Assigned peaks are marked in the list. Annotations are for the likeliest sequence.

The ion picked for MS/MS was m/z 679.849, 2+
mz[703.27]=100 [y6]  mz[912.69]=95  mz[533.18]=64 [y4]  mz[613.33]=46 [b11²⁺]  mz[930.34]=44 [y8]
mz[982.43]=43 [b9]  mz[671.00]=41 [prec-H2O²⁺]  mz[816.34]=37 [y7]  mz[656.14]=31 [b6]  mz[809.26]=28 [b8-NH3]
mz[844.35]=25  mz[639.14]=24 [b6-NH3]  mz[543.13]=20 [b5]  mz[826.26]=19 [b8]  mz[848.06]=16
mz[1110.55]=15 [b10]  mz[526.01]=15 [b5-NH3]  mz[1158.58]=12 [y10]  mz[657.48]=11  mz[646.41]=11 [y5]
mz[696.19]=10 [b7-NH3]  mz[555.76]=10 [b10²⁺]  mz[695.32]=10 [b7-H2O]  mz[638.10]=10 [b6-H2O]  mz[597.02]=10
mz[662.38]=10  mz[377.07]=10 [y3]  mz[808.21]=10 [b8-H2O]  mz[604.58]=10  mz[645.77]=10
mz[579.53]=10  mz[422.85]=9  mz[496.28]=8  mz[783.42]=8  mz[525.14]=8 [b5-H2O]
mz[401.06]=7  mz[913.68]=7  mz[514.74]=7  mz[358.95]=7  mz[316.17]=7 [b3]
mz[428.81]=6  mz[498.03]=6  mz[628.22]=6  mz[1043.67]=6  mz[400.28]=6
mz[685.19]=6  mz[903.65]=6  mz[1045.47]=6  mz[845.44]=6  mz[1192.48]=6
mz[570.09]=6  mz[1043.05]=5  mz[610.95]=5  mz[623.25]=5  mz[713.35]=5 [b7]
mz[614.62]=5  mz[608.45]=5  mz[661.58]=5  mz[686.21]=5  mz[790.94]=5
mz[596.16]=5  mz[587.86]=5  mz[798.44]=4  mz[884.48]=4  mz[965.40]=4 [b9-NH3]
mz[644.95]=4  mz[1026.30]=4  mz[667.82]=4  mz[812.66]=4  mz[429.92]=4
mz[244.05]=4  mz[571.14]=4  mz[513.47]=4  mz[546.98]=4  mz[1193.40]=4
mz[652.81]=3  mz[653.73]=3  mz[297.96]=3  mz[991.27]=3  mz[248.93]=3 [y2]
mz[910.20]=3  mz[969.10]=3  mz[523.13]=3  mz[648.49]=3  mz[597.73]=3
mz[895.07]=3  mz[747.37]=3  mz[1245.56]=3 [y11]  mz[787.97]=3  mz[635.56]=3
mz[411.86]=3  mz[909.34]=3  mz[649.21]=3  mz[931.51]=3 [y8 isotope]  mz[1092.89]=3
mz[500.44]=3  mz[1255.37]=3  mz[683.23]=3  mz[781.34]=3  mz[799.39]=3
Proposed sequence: LSDLNLGLRQDD (99%)
Modifications: none
Formula: C56H95N17O22
Intensity explained: 57%
Bonds covered: 11 of 11
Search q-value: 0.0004
Protein match: DNA-directed RNA polymerase subunit alpha (rpoA, A0A2T5IP77)
Taxon: Trichococcus patagoniensis
Observed mass: 1357.683 Da

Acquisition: The specimen is from Trichococcus patagoniensis. Sample conditions: strain: DSM 18806T; material: cells; treatment: growth at 30 °C; extract: French press lysate, in-gel tryptic digest; fraction: gel slice c. Proteolytic enzyme: trypsin. MS2 spectra: CID, acquired on LTQ Orbitrap. Fragment tolerance: 0.5 m/z.